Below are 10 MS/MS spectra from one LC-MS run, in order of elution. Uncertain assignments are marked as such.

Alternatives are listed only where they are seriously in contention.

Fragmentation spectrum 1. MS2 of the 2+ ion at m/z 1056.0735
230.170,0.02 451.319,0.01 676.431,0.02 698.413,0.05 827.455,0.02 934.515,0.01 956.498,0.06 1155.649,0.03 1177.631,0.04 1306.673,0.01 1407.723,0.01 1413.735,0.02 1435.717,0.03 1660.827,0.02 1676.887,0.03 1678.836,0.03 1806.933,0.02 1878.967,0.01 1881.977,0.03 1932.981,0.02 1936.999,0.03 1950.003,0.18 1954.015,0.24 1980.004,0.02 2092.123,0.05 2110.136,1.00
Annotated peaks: 451.319 = y1+, 676.431 = y3+, 827.455 = y4+, 956.498 = y5+, 1155.649 = b5+, 1435.717 = b7+, 1660.827 = b9+, 1407.723 = a7+
Candidates: {"[+304.2071]-ESSK[+304.2071]DEEPQK[+304.2071] and a sodium ion in place of a proton (+21.982 Da), position not fixed by the fragments": 0.40, "something unlisted": 0.60}
Measured neutral mass: 2110.132 Da

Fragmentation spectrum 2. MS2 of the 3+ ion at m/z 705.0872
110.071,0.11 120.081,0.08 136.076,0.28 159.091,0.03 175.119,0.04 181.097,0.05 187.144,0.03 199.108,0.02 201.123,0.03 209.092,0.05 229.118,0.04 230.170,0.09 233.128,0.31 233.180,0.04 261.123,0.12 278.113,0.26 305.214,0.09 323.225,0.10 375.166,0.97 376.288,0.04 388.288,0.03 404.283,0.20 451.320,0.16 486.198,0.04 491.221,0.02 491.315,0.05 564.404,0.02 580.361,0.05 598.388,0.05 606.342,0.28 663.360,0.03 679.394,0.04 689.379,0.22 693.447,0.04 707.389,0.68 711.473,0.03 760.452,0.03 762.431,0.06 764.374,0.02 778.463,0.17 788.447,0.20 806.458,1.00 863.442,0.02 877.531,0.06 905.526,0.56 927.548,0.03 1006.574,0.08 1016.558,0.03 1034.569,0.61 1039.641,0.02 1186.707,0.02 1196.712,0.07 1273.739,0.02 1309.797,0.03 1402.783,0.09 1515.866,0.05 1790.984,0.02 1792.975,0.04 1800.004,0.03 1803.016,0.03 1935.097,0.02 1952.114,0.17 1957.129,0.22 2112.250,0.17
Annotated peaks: 451.320 = y1+, 598.388 = y2+, 711.473 = y3+, 927.548 = y5+, 1039.641 = b4+, 1186.707 = b5+, 1273.739 = b6+, 1402.783 = b7+, 1515.866 = b8+, 120.081 = immonium F, 305.214 = cleaved tag
Candidates: {"[+304.2071]-K[+304.2071]NSTFSELFK[+304.2071]": 0.90}
Precursor error: -0.1 ppm; Matched intensity: 8%; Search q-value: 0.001; Source protein: Transketolase (Tkt, P50137); Measured neutral mass: 2112.240 Da; Order taken from the database: K1-T4

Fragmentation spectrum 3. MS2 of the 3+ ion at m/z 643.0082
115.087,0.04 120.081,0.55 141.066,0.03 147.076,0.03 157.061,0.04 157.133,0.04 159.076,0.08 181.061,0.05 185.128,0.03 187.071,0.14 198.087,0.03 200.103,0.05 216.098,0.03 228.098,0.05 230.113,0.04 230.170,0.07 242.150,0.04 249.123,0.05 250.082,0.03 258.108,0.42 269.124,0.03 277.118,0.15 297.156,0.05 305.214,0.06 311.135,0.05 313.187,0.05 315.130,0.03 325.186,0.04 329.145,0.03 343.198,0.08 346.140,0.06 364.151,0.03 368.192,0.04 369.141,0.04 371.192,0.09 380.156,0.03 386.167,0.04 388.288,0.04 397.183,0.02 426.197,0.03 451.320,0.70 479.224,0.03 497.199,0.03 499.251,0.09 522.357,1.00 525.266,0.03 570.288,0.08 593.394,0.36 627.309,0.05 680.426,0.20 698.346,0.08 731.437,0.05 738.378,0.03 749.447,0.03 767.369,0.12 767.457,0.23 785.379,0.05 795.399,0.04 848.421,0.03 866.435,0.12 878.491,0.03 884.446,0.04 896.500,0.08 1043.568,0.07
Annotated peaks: 451.320 = y1+, 522.357 = y2+, 593.394 = y3+, 680.426 = y4+, 767.457 = y5+, 896.500 = y6+, 1043.568 = y7+, 187.071 = b2+, 258.108 = b3+, 371.192 = b4+, 499.251 = b5+, 570.288 = b6+, 627.309 = b7+, 698.346 = b8+, 785.379 = b9+, 884.446 = b10+, 749.447 = y5-H2O+, 878.491 = y6-H2O+, 767.369 = b9-H2O+, 866.435 = b10-H2O+, 159.076 = a2+, 230.113 = a3+, 343.198 = a4+, 157.133 = internal AL-CO, 185.128 = internal AL, 198.087 = internal GAS-H2O, 200.103 = internal QA, 216.098 = internal GAS, 242.150 = internal LQ, 249.123 = internal FE-CO, 277.118 = internal FE, 313.187 = internal ALQ, 346.140 = internal FES-H2O, 364.151 = internal FES, 120.081 = immonium F, 305.214 = cleaved tag
Candidates: {"ADALQAGASVFESSAAK[+304.2071]": 0.99}
Precursor error: +0.4 ppm; Matched intensity: 84%; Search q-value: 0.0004; Source protein: Vesicle-associated membrane protein 1 (Vamp1, Q63666); Measured neutral mass: 1926.003 Da; Order taken from the database: A1-D2

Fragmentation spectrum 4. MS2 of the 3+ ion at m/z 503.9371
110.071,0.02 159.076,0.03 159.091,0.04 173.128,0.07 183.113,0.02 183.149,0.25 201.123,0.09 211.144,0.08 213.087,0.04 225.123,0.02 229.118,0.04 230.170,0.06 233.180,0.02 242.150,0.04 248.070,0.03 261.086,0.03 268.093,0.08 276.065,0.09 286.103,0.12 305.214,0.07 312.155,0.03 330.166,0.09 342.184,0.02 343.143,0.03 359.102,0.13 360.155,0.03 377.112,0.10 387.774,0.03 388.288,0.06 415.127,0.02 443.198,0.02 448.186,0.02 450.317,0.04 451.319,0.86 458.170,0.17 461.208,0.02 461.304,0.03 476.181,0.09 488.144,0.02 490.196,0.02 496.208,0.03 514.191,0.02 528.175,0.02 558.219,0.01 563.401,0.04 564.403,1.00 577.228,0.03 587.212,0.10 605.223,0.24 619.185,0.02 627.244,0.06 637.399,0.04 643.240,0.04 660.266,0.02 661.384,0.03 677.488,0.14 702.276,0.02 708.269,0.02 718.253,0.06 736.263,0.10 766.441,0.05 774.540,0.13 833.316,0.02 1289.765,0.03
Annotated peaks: 451.319 = y1+, 564.403 = y2+, 677.488 = y3+, 774.540 = y4+, 387.774 = y4++, 276.065 = b2+, 377.112 = b3+, 476.181 = b4+, 605.223 = b5+, 736.263 = b6+, 833.316 = b7+, 359.102 = b3-H2O+, 458.170 = b4-H2O+, 587.212 = b5-H2O+, 718.253 = b6-H2O+, 248.070 = a2+, 448.186 = a4+, 577.228 = a5+, 708.269 = a6+, 173.128 = internal TV-CO, 183.113 = internal TV-H2O, 183.149 = internal PI-CO, 201.123 = internal TV, 211.144 = internal PI, 229.118 = internal VE, 312.155 = internal TVE-H2O, 330.166 = internal TVE, 342.184 = internal MPI, 461.208 = internal TVEM, 490.196 = internal C[+57.0215]TVE, 305.214 = cleaved tag
Candidates: {"DC[+57.0215]TVEMPILK[+304.2071]": 0.99}
Precursor error: -0.6 ppm; Matched intensity: 78%; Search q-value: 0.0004; Measured neutral mass: 1508.789 Da; Order taken from the database: D1-C2

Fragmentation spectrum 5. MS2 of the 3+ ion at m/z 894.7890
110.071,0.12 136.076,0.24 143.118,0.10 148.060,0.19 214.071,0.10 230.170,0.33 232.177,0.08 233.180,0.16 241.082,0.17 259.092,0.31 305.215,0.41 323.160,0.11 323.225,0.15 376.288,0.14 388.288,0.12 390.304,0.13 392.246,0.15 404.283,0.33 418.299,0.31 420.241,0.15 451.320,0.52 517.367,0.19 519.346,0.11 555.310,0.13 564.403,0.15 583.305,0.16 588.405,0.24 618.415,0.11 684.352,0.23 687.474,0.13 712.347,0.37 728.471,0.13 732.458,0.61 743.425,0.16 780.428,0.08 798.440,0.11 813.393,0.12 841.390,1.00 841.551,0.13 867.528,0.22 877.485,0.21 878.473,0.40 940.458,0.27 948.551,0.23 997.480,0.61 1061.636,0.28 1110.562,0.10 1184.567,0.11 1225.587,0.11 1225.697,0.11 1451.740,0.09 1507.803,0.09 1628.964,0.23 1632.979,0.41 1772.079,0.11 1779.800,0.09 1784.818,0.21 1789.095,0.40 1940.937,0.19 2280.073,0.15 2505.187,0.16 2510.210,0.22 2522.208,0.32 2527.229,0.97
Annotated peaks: 451.320 = y1+, 743.425 = y3+, 404.283 = b1+, 517.367 = b2+, 588.405 = b3+, 687.474 = b4+, 1451.740 = b10+, 376.288 = a1+, 136.076 = immonium Y, 305.215 = cleaved tag
Candidates: {"[+304.2071]-VLAVNQENEQLMEDYEK[+304.2071] and a sodium ion in place of a proton (+21.982 Da), position not fixed by the fragments": 0.40, "something unlisted": 0.60}
Measured neutral mass: 2681.345 Da

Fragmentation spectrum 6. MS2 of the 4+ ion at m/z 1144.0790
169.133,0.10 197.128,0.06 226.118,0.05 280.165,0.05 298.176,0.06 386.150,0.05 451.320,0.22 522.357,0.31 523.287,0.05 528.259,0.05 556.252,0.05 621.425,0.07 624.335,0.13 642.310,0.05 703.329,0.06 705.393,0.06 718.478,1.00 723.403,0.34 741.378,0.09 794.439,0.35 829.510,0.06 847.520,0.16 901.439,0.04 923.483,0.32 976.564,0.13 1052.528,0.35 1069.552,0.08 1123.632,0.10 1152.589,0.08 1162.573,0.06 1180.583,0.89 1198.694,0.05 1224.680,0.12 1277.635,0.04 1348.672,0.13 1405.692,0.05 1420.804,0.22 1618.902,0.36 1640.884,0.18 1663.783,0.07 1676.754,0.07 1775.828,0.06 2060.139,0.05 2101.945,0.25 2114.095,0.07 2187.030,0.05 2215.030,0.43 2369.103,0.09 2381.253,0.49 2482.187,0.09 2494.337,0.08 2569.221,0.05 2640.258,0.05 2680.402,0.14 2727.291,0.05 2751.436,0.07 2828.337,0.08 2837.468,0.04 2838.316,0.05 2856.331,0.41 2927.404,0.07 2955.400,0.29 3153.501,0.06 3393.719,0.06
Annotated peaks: 451.320 = y1+, 522.357 = y2+, 621.425 = y3+, 718.478 = y4+, 847.520 = y5+, 976.564 = y6+, 1123.632 = y7+, 1224.680 = y8+, 1420.804 = y10+, 1618.902 = y12+, 2680.402 = y23+, 2751.436 = y24+, 3393.719 = y31+, 523.287 = b2+, 624.335 = b3+, 723.403 = b4+, 794.439 = b5+, 923.483 = b6+, 1052.528 = b7+, 1180.583 = b8+, 1277.635 = b9+, 1348.672 = b10+, 1405.692 = b11+, 2101.945 = b18+, 2215.030 = b19+, 2369.103 = b21+, 2482.187 = b22+, 2569.221 = b23+, 2640.258 = b24+, 2727.291 = b25+, 2856.331 = b26+, 2955.400 = b27+, 3153.501 = b29+, 829.510 = y5-H2O+, 705.393 = b4-H2O+, 1162.573 = b8-H2O+, 2838.316 = b26-H2O+, 1152.589 = a8+, 2187.030 = a19+, 2828.337 = a26+, 2927.404 = a27+, 169.133 = internal VP-CO, 197.128 = internal VP, 226.118 = internal QP, 280.165 = internal VPT-H2O, 298.176 = internal VPT, 386.150 = internal PAGC[+57.0215], 556.252 = internal PAGC[+57.0215]GL, 703.329 = internal PVTFEE
Candidates: {"[+304.2071]-SMTVAEEQPAGC[+57.0215]GLSAGELPGLSASEVPTPVTFEEPVAK[+304.2071] with a sodium ion in place of a proton (+21.982 Da); the site is not settled": 0.90}
Source protein: Microtubule-associated protein (Map4, A0A8I5ZRQ1); Measured neutral mass: 4572.287 Da

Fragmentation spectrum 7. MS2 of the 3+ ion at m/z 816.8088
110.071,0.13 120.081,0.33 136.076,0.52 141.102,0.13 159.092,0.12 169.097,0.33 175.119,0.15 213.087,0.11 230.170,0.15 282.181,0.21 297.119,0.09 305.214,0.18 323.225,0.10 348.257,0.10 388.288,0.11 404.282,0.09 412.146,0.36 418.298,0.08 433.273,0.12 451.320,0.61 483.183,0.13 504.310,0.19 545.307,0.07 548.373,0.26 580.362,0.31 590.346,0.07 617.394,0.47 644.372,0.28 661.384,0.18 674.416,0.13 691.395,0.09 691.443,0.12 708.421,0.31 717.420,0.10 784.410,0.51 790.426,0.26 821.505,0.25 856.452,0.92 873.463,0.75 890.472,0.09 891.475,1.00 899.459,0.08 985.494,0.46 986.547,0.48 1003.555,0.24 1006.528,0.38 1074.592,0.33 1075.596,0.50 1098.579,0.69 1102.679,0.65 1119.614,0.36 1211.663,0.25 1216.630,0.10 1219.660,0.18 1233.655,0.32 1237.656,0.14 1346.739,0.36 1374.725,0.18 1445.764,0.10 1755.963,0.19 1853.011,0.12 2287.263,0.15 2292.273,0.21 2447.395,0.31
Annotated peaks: 451.320 = y1+, 580.362 = y2+, 708.421 = y3+, 821.505 = y4+, 1102.679 = y7+, 433.273 = b1+, 504.310 = b2+, 617.394 = b3+, 674.416 = b4+, 1006.528 = b6+, 1119.614 = b7+, 1233.655 = b8+, 1346.739 = b9+, 691.395 = y3-NH3+, 1216.630 = b8-NH3+, 282.181 = internal IPA, 159.092 = immonium W, 305.214 = cleaved tag
Candidates: {"[+304.2071]-QAIGW[+31.9898]NINIPALLQEK[+304.2071]": 0.90}
Precursor error: +0.5 ppm; Matched intensity: 30%; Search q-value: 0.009; Source protein: WD repeat-containing protein 37 (Wdr37, A0ABK0LE87); Measured neutral mass: 2447.405 Da; Order taken from the database: W5-N6, P10-L12

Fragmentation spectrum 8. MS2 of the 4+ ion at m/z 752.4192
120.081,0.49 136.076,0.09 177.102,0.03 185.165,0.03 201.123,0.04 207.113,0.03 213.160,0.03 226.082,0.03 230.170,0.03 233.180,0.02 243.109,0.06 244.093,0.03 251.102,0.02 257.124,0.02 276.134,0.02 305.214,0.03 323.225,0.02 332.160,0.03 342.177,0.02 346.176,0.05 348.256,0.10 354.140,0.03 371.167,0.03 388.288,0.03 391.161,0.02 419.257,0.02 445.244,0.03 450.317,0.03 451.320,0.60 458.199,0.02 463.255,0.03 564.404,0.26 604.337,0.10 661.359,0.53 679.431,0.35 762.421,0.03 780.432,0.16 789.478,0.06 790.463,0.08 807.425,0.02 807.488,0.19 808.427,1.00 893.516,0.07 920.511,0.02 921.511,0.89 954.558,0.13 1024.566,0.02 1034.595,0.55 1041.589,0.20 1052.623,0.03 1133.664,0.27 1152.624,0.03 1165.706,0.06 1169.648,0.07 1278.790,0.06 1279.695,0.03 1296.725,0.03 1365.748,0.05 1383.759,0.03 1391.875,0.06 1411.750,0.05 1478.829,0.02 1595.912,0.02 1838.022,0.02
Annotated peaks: 451.320 = y1+, 564.404 = y2+, 679.431 = y3+, 807.488 = y4+, 954.558 = y5+, 1041.589 = y6+, 1169.648 = y7+, 1411.750 = y9+, 419.257 = b1+, 604.337 = b3+, 661.359 = b4+, 808.427 = b5+, 921.511 = b6+, 1034.595 = b7+, 1133.664 = b8+, 1296.725 = b9+, 1383.759 = b10+, 1595.912 = b12+, 1838.022 = b14+, 789.478 = y4-H2O+, 790.463 = y4-NH3+, 1024.566 = y6-NH3+, 1152.624 = y7-NH3+, 1279.695 = b9-NH3+, 1365.748 = b10-H2O+, 1478.829 = b11-H2O+, 780.432 = a5+, 893.516 = a6+, 185.165 = internal LV-CO, 201.123 = internal SL, 213.160 = internal LV, 243.109 = internal NQ, 244.093 = internal QD, 251.102 = internal YS, 257.124 = internal QQ, 276.134 = internal FQ, 342.177 = internal VNQ, 371.167 = internal NQQ, 391.161 = internal FQD, 458.199 = internal NQQS, 463.255 = internal LVYS, 120.081 = immonium F, 136.076 = immonium Y, 305.214 = cleaved tag
Candidates: {"[+304.2071]-NGQGFILVYSLVNQQSFQDIK[+304.2071]": 0.99}
Precursor error: +0.2 ppm; Matched intensity: 90%; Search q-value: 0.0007; Measured neutral mass: 3005.648 Da; Order taken from the database: G2-Q3, L11-V12, N13-Q14

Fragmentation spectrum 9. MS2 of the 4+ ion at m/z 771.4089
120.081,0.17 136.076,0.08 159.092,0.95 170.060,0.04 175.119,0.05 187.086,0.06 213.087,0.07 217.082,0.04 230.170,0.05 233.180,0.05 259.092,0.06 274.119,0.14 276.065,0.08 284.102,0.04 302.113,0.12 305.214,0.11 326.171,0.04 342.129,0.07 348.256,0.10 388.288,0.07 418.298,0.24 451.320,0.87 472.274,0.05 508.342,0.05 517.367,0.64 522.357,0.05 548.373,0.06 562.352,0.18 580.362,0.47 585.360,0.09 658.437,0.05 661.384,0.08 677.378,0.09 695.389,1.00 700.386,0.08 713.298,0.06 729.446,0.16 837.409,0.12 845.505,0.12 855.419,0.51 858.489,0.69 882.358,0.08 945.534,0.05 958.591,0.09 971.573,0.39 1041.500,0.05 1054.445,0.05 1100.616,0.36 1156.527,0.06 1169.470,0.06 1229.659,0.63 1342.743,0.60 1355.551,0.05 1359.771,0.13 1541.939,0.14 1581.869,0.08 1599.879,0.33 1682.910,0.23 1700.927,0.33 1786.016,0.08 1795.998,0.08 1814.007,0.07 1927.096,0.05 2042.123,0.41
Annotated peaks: 451.320 = y1+, 580.362 = y2+, 695.389 = y3+, 855.419 = y4+, 1041.500 = y5+, 1156.527 = y6+, 1599.879 = b11+, 1700.927 = b12+, 1814.007 = b13+, 1927.096 = b14+, 2042.123 = b15+, 562.352 = y2-H2O+, 677.378 = y3-H2O+, 837.409 = y4-H2O+, 1581.869 = b11-H2O+, 1682.910 = b12-H2O+, 1795.998 = b13-H2O+, 1786.016 = a13+, 213.087 = internal PD, 259.092 = internal EE, 274.119 = internal DW-CO, 276.065 = internal C[+57.0215]D, 302.113 = internal DW, 342.129 = internal PDE, 713.298 = internal PDEIEE, 159.092 = immonium W, 305.214 = cleaved tag
Candidates: {"IVPDEIEEIK[+304.2071]ETLIDWC[+57.0215]DEK[+304.2071]": 0.90}
Precursor error: -0.4 ppm; Matched intensity: 54%; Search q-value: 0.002; Source protein: Gephyrin (Gphn, Q03555); Measured neutral mass: 3081.606 Da; Order taken from the database: I1-E11

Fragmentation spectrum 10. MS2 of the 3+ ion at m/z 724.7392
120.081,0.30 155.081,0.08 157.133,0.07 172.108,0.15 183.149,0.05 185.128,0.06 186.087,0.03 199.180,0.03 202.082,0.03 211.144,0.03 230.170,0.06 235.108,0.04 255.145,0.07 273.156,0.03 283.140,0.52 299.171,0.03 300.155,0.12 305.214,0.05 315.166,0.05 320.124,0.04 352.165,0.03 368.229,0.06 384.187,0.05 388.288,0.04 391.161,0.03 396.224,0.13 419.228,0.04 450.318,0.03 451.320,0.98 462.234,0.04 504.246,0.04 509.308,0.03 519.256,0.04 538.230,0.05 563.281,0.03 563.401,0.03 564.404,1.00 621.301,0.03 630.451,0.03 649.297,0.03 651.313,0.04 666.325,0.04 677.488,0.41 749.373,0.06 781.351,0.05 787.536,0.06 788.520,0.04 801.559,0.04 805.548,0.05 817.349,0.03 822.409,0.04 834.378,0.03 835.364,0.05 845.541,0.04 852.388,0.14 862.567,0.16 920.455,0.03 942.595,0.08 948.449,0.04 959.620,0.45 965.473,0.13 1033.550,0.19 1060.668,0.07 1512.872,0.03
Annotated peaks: 451.320 = y1+, 564.404 = y2+, 677.488 = y3+, 805.548 = y4+, 862.567 = y5+, 959.620 = y6+, 1060.668 = y7+, 185.128 = b2+, 300.155 = b3+, 504.246 = b5+, 651.313 = b6+, 852.388 = b8+, 965.473 = b9+, 787.536 = y4-H2O+, 788.520 = y4-NH3+, 845.541 = y5-NH3+, 942.595 = y6-NH3+, 834.378 = b8-H2O+, 835.364 = b8-NH3+, 948.449 = b9-NH3+, 157.133 = a2+, 155.081 = internal PG, 186.087 = internal GQ, 202.082 = internal SN, 235.108 = internal FS, 283.140 = internal PGQ, 299.171 = internal GQL, 315.166 = internal SNL, 320.124 = internal DFG, 352.165 = internal FGF, 384.187 = internal TPGQ, 391.161 = internal ADFG, 396.224 = internal PGQL, 462.234 = internal FSNL, 509.308 = internal PGQLL, 120.081 = immonium F, 305.214 = cleaved tag
Candidates: {"IADFGFSNLFTPGQLLK[+304.2071]": 0.99}
Precursor error: +0.3 ppm; Matched intensity: 80%; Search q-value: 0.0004; Source protein: Serine/threonine-protein kinase SIK3 (Sik3, M0RD40); Measured neutral mass: 2171.196 Da; Order taken from the database: I1-A2, F4-G5, S7-N8

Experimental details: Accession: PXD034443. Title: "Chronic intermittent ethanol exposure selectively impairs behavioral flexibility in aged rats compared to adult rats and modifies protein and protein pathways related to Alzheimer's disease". The sample originates from Rattus norvegicus. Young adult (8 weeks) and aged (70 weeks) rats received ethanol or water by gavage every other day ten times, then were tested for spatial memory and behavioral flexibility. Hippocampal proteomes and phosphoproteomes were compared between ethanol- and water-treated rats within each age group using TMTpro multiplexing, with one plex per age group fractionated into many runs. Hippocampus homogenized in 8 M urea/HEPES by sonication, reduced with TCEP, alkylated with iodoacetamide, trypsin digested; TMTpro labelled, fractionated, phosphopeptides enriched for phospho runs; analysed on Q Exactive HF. Sample details: material: hippocampus; time: young adult (8 weeks old at start); tmt mix: ethanol gavage and water gavage rats; fraction: 18. Digestion of the proteins employed trypsin. Data were collected on Q Exactive HF.